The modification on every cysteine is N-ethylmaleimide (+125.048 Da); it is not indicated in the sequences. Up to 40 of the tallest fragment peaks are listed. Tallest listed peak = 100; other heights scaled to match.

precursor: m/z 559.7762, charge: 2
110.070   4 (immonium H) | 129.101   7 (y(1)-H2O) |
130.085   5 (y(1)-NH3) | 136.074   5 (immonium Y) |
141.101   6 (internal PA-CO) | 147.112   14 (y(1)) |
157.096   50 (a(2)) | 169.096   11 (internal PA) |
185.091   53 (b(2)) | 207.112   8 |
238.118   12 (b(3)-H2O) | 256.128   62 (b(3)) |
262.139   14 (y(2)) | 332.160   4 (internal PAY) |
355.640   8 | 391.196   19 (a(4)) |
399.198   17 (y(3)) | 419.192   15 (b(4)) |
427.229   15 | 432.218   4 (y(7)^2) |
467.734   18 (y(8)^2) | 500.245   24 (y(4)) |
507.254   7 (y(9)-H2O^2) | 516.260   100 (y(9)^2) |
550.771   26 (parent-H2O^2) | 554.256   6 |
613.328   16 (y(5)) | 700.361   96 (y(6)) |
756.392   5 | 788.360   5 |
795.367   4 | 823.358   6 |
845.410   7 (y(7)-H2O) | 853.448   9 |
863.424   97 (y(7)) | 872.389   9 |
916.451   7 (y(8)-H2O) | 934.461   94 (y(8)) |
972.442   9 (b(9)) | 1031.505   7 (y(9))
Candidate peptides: {"SPAYSLTHDK": "confident, 99%"}
Modified residues: none
Monoisotopic mass: 1117.5404 Da
Share of listed intensity explained: 91%
Bonds covered: 9 of 9
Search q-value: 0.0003
Neutral mass: 1117.538 Da

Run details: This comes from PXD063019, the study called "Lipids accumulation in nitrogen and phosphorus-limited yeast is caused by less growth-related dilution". Organisms in this study: Yarrowia lipolytica and Rhodotorula toruloides. The protease used was trypsin. The experiment used HCD for fragmentation.